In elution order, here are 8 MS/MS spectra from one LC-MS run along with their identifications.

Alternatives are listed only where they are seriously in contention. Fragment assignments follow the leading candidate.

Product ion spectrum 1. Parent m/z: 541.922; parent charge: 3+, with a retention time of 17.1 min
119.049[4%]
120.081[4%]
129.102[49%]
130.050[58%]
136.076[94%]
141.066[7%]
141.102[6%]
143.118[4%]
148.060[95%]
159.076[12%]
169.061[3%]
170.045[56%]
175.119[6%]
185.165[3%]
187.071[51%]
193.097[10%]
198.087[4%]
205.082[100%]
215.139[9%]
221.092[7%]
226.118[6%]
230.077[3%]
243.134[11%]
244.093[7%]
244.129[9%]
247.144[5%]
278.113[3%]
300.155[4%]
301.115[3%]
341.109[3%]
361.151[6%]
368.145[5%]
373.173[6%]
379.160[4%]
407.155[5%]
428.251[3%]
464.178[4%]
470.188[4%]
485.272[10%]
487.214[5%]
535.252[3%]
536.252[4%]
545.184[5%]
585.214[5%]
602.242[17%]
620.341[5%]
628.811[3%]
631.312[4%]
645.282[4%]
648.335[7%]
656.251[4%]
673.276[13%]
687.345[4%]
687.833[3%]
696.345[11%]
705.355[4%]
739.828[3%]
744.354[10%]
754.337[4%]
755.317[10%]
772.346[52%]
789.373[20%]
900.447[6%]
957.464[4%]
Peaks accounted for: 148.060 = y1 | 205.082 = y2 | 368.145 = y3 | 244.129 = b2 | 373.173 = b3 | 487.214 = b4 | 602.242 = b5 | 673.276 = b6 | 772.346 = b7 | 900.447 = b8 | 628.811 = b12^2 | 130.050 = y1-H2O | 187.071 = y2-H2O | 407.155 = y4-H2O | 464.178 = y5-H2O | 226.118 = b2-H2O | 470.188 = b4-NH3 | 585.214 = b5-NH3 | 656.251 = b6-NH3 | 754.337 = b7-H2O | 755.317 = b7-NH3 | 645.282 = a6 | 744.354 = a7 | 193.097 = internal-GY-CO | 215.139 = internal-IE-CO | 221.092 = internal-GY | 230.077 = internal-ND | 243.134 = internal-IE | 244.093 = internal-EN | 278.113 = internal-GGY | 300.155 = internal-IEG | 301.115 = internal-NDA | 428.251 = internal-KIEG | 136.076 = imm Y
Possible identities: {"KDENDAVKIEGGYGE": "confident, 99%"}
Explained intensity: 71%
Bond coverage: 10 of 14

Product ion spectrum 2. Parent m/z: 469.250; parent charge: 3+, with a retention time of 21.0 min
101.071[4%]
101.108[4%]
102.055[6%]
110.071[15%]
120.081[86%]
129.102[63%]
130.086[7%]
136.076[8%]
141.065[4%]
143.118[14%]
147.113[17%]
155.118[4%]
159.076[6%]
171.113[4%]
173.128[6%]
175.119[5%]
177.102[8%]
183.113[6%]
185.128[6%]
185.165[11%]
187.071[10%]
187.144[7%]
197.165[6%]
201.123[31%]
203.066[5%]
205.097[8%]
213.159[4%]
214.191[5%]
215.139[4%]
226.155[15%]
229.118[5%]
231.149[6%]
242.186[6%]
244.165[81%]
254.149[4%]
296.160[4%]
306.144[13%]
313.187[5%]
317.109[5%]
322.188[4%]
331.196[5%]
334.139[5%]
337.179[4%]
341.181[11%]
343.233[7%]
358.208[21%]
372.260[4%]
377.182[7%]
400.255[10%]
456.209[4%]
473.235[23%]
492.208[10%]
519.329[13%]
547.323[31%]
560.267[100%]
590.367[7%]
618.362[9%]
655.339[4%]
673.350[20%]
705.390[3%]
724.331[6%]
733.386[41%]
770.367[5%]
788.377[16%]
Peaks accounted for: 147.113 = y1 | 244.165 = y2 | 358.208 = y3 | 473.235 = y4 | 560.267 = y5 | 673.350 = y6 | 337.179 = y6^2 | 788.377 = y7 | 242.186 = b2 | 343.233 = b3 | 400.255 = b4 | 547.323 = b5 | 618.362 = b6 | 733.386 = b7 | 129.102 = y1-H2O | 130.086 = y1-NH3 | 226.155 = y2-H2O | 341.181 = y3-NH3 | 456.209 = y4-NH3 | 655.339 = y6-H2O | 770.367 = y7-H2O | 101.108 = a1 | 214.191 = a2 | 372.260 = a4 | 519.329 = a5 | 590.367 = a6 | 705.390 = a7 | 141.065 = internal-TG-H2O | 159.076 = internal-TG | 173.128 = internal-LS-CO | 177.102 = internal-GF-CO | 183.113 = internal-LS-H2O | 187.071 = internal-AD | 187.144 = internal-IT-CO | 201.123 = internal-LS | 203.066 = internal-SD | 205.097 = internal-GF | 215.139 = internal-IT | 229.118 = internal-DL | 306.144 = internal-TGF | 317.109 = internal-SDN | 334.139 = internal-FAD | 377.182 = internal-TGFA | 120.081 = imm F
Possible identities: {"KITGFADLSDNPK": "confident, 99%"}
Explained intensity: 85%
Bond coverage: 11 of 12

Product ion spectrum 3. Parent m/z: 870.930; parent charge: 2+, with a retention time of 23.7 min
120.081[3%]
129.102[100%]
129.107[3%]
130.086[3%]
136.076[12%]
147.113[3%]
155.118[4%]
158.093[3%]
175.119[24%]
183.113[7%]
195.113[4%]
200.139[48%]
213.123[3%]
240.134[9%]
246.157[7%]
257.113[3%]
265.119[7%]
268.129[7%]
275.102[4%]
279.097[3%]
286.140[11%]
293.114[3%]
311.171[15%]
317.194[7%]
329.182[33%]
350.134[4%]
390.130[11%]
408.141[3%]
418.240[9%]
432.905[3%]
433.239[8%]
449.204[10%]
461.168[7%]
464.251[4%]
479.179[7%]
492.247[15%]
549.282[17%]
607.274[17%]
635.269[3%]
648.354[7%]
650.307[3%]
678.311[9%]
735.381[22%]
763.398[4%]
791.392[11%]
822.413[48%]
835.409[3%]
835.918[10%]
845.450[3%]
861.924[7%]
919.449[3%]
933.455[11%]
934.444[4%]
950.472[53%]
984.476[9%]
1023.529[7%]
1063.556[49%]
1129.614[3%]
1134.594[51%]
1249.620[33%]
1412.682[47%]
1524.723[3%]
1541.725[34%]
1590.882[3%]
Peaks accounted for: 175.119 = y1 | 246.157 = y2 | 317.194 = y3 | 418.240 = y4 | 549.282 = y5 | 648.354 = y6 | 735.381 = y7 | 822.413 = y8 | 950.472 = y9 | 1063.556 = y10 | 1134.594 = y11 | 1249.620 = y12 | 1412.682 = y13 | 1541.725 = y14 | 835.409 = y15^2 | 200.139 = b2 | 329.182 = b3 | 492.247 = b4 | 607.274 = b5 | 678.311 = b6 | 791.392 = b7 | 919.449 = b8 | 158.093 = y1-NH3 | 183.113 = b2-NH3 | 311.171 = b3-H2O | 464.251 = a4 | 763.398 = a7 | 861.924 = p-H2O^2 | 265.119 = internal-EY-CO | 275.102 = internal-EY-H2O | 279.097 = internal-YD | 293.114 = internal-EY | 350.134 = internal-YDA | 390.130 = internal-EYD-H2O | 408.141 = internal-EYD | 479.179 = internal-EYDA | 136.076 = imm Y
Possible identities: {"AKEYDALQSSVMTAAR": "confident, 99%"}
Explained intensity: 73%
Bond coverage: 15 of 15

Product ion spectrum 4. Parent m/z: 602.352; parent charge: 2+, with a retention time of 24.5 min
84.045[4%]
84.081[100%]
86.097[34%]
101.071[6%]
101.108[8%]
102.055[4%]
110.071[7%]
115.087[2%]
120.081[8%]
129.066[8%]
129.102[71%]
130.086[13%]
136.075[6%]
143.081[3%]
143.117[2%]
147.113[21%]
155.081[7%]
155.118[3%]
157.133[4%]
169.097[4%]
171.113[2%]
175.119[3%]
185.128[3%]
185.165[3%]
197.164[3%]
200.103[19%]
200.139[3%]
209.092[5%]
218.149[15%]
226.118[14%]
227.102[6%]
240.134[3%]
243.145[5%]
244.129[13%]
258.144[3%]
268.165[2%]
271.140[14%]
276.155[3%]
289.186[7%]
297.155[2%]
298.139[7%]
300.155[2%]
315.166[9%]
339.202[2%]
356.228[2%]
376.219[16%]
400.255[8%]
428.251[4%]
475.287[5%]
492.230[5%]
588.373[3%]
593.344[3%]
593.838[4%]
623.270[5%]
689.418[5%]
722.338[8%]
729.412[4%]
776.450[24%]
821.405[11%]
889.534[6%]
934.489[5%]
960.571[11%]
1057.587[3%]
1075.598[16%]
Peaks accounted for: 147.113 = y1 | 218.149 = y2 | 289.186 = y3 | 376.219 = y4 | 475.287 = y5 | 588.373 = y6 | 689.418 = y7 | 776.450 = y8 | 889.534 = y9 | 960.571 = y10 | 1075.598 = y11 | 244.129 = b2 | 315.166 = b3 | 428.251 = b4 | 729.412 = b7 | 1057.587 = b11 | 129.102 = y1-H2O | 130.086 = y1-NH3 | 200.139 = y2-H2O | 226.118 = b2-H2O | 227.102 = b2-NH3 | 297.155 = b3-H2O | 298.139 = b3-NH3 | 300.155 = b6-NH3^2 | 101.108 = a1 | 400.255 = a4 | 593.344 = p-H2O^2 | 593.838 = p-NH3^2 | 115.087 = internal-AA-CO | 143.081 = internal-AA | 157.133 = internal-AI-CO | 185.128 = internal-AI | 240.134 = internal-VSA-H2O | 258.144 = internal-VSA | 84.081 = imm K-NH3 | 86.097 = imm L/I
Possible identities: {"KDAISTLVSAAK": "confident, 99%"}
Explained intensity: 74%
Bond coverage: 11 of 11

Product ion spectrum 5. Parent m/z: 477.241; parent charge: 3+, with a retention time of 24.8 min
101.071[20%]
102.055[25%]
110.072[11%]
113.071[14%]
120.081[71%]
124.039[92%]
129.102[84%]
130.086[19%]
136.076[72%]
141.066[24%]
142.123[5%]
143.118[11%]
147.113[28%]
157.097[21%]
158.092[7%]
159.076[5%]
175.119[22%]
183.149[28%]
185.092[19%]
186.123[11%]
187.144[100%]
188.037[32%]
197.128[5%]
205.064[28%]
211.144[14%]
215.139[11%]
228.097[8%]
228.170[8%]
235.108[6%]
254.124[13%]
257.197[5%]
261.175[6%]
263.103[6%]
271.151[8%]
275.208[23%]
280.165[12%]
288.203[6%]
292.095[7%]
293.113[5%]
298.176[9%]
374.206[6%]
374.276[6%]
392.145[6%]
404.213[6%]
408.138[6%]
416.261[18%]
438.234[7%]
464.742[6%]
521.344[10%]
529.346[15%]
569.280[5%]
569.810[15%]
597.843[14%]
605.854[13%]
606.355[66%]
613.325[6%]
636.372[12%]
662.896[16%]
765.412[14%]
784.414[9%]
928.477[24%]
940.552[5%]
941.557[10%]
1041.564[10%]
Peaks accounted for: 147.113 = y1 | 275.208 = y2 | 374.276 = y3 | 521.344 = y4 | 261.175 = y4^2 | 636.372 = y5 | 765.412 = y6 | 928.477 = y7 | 464.742 = y7^2 | 1041.564 = y8 | 569.810 = y9^2 | 613.325 = y10^2 | 205.064 = b2 | 292.095 = b3 | 129.102 = y1-H2O | 130.086 = y1-NH3 | 257.197 = y2-H2O | 374.206 = y6-H2O^2 | 141.066 = b2-CH4SO | 228.097 = b3-CH4SO | 438.234 = b5-CH4SO | 280.165 = internal-SPL-H2O | 298.176 = internal-SPL | 392.145 = internal-EDF | 408.138 = internal-YED | 102.055 = imm E | 120.081 = imm F | 136.076 = imm Y
Possible identities: {"GM[+15.9949]SPLYEDFVKK": "confident, 99%"}
Explained intensity: 46%
Bond coverage: 10 of 11

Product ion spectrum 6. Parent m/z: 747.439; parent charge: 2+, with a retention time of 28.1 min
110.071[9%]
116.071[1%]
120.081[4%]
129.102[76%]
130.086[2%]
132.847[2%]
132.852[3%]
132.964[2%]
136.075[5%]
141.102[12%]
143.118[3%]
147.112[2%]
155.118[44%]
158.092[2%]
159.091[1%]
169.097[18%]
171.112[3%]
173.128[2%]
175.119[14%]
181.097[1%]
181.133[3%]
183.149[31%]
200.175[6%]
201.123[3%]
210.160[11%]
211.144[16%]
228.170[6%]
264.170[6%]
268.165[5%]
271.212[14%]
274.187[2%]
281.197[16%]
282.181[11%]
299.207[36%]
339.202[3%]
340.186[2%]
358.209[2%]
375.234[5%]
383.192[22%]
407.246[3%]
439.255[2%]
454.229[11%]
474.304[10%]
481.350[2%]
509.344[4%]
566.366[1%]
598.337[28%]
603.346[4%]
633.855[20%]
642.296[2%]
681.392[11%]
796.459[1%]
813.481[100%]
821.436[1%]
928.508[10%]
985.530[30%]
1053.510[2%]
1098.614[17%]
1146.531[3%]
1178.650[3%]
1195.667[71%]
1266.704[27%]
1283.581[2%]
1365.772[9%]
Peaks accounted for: 175.119 = y1 | 274.187 = y2 | 375.234 = y3 | 474.304 = y4 | 603.346 = y5 | 813.481 = y7 | 407.246 = y7^2 | 928.508 = y8 | 985.530 = y9 | 1098.614 = y10 | 1195.667 = y11 | 598.337 = y11^2 | 1266.704 = y12 | 633.855 = y12^2 | 1365.772 = y13 | 228.170 = b2 | 299.207 = b3 | 509.344 = b5 | 566.366 = b6 | 681.392 = b7 | 158.092 = y1-NH3 | 358.209 = y3-NH3 | 796.459 = y7-NH3 | 1178.650 = y11-NH3 | 210.160 = b2-H2O | 211.144 = b2-NH3 | 281.197 = b3-H2O | 282.181 = b3-NH3 | 200.175 = a2 | 271.212 = a3 | 481.350 = a5 | 141.102 = internal-AP-CO | 143.118 = internal-VA-CO | 169.097 = internal-AP | 171.112 = internal-VA | 173.128 = internal-VT-CO | 201.123 = internal-VT | 268.165 = internal-VAP | 339.202 = internal-APLG | 340.186 = internal-PIE | 383.192 = internal-PLGD | 439.255 = internal-PIEV
Possible identities: {"KVAPLGDPIEVTVR": "confident, 99%"}
Explained intensity: 72%
Bond coverage: 12 of 13

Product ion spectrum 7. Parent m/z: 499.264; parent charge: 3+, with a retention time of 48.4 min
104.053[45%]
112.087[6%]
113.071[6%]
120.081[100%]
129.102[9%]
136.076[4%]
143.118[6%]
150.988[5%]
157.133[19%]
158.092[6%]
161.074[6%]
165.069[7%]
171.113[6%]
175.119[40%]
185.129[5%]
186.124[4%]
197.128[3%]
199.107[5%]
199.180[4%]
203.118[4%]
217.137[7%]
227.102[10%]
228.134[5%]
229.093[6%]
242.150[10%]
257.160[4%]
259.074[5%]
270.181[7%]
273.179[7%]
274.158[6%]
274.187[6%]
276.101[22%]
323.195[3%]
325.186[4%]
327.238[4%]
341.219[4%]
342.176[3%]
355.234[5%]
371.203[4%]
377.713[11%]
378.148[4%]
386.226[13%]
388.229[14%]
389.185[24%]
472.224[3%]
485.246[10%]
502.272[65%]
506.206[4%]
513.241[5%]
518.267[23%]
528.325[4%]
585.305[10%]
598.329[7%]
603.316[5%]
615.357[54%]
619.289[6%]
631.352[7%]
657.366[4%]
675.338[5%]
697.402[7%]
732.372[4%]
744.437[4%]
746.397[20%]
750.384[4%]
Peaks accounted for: 175.119 = y1 | 274.187 = y2 | 388.229 = y3 | 615.357 = y5 | 746.397 = y6 | 276.101 = b2 | 389.185 = b3 | 502.272 = b4 | 603.316 = b5 | 750.384 = b6 | 158.092 = y1-NH3 | 257.160 = y2-NH3 | 371.203 = y3-NH3 | 598.329 = y5-NH3 | 259.074 = b2-NH3 | 325.186 = b3-CH4SO | 485.246 = b4-NH3 | 585.305 = b5-H2O | 732.372 = b6-H2O | 228.134 = internal-LN | 229.093 = internal-NN | 242.150 = internal-QL | 342.176 = internal-LNN | 355.234 = internal-QLL | 104.053 = imm M | 112.087 = imm R-NH3 | 120.081 = imm F
Possible identities: {"M[+15.9949]QLLTFMLNNVR": "confident, 99%"}
Explained intensity: 67%
Bond coverage: 9 of 11

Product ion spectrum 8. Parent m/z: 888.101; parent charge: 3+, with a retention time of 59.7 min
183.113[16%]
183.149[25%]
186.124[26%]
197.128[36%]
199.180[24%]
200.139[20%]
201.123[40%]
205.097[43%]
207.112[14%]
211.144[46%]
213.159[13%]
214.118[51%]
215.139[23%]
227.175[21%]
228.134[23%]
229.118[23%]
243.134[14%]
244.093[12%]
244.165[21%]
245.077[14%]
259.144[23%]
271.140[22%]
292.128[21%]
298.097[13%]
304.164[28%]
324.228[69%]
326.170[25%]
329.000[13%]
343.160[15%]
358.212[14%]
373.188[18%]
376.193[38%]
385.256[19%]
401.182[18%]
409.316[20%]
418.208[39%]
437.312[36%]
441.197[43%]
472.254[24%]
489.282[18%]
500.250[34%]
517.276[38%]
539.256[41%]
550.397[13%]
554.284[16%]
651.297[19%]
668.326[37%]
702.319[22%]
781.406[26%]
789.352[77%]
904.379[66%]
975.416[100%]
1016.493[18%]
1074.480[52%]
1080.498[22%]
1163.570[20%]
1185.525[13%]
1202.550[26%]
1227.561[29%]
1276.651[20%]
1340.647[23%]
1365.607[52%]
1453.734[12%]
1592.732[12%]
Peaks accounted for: 376.193 = y4 | 539.256 = y5 | 702.319 = y6 | 789.352 = y7 | 904.379 = y8 | 975.416 = y9 | 1074.480 = y10 | 1202.550 = y11 | 1365.607 = y12 | 1592.732 = y14 | 205.097 = b2 | 304.164 = b3 | 418.208 = b4 | 517.276 = b5 | 1185.525 = y11-NH3 | 401.182 = b4-NH3 | 500.250 = b5-NH3 | 489.282 = a5 | 326.170 = internal-PVE | 343.160 = internal-DLN | 441.197 = internal-PVED | 554.284 = internal-PVEDL | 668.326 = internal-PVEDLN
Possible identities: {"GFVNVPVEDLNIYQVADSYYGSGR": "confident, 99%"}
Explained intensity: 47%
Bond coverage: 14 of 23
Probably co-isolated: IPLIIFSSLVNEEM[+15.9949]R, 2+, precursor 888.98. Ions: 211.144 = b2 | 324.228 = b3 | 437.312 = b4 | 550.397 = b5 | 1080.498 = y9 | 1227.561 = y10 | 1340.647 = y11 | 1453.734 = y12

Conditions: Derived from Roseburia intestinalis L1-82. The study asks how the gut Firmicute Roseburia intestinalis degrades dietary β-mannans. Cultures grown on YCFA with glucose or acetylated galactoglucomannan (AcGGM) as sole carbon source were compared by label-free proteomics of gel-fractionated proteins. Sample conditions: strain: L1-82; genome: PRJNA30005; medium: YCFA with 0.5% glucose; time: mid-exponential phase. Enzymatic digestion was performed using trypsin. MS2 spectra: HCD, acquired on Q Exactive.